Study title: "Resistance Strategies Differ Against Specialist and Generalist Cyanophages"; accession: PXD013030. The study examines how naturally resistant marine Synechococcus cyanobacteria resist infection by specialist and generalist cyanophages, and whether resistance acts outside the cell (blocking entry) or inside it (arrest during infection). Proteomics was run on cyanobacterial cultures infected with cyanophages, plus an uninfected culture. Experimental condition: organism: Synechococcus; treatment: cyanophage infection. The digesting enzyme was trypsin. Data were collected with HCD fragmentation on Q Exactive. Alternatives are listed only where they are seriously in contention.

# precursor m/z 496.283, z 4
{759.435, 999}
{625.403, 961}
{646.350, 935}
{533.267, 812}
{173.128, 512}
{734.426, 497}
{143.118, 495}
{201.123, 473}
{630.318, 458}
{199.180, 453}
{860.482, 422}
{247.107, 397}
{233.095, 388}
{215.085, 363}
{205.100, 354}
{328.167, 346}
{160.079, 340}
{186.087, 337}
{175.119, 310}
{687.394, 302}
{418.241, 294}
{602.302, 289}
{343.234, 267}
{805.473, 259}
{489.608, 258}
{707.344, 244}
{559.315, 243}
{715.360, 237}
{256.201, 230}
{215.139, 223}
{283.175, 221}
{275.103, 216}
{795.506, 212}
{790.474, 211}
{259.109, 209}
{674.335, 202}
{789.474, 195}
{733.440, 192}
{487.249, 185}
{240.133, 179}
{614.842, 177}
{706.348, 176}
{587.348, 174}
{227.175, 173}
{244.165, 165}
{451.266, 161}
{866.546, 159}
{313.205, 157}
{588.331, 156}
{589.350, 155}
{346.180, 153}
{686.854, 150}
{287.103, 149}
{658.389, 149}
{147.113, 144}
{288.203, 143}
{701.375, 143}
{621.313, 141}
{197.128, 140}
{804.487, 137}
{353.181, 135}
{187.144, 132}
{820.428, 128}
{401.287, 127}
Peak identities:
| m/z | ion |
|---|---|
| 147.113 | y1 +K |
| 343.234 | y3 +PV |
| 625.403 | y5 +PK[Carbamidomethyl] |
| 313.205 | y5^2 |
| 795.506 | y7 +GI |
| 866.546 | y8 +A |
| 201.123 | b2 +VT |
| 674.335 | b6 |
| 589.350 | y11-18^2 |
| 173.128 | a2 |
ID: VTKEESIDLTAGIPK[Carbamidomethyl]PVK [weak]